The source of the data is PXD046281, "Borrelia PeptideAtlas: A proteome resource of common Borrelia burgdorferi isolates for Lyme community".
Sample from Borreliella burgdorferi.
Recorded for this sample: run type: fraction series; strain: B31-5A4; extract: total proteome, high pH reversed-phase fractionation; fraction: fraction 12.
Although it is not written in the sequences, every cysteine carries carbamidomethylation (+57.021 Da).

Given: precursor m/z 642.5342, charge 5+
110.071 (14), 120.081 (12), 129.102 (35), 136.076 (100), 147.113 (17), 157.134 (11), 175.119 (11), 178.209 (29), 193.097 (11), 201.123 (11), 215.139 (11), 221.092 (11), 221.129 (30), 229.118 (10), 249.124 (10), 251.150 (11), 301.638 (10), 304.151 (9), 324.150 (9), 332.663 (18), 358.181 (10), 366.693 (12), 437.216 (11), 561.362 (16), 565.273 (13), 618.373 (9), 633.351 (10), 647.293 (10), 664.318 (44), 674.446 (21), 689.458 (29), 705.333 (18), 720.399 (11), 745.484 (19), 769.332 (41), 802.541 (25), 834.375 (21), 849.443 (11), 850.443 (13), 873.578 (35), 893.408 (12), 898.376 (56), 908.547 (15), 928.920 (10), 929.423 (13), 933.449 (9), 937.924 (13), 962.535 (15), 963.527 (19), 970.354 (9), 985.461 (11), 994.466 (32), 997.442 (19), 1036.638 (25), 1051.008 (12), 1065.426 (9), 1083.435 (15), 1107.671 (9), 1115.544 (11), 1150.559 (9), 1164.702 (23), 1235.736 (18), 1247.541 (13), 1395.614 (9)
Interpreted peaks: -
Assignment: unassigned
Observed mass: 3207.635 Da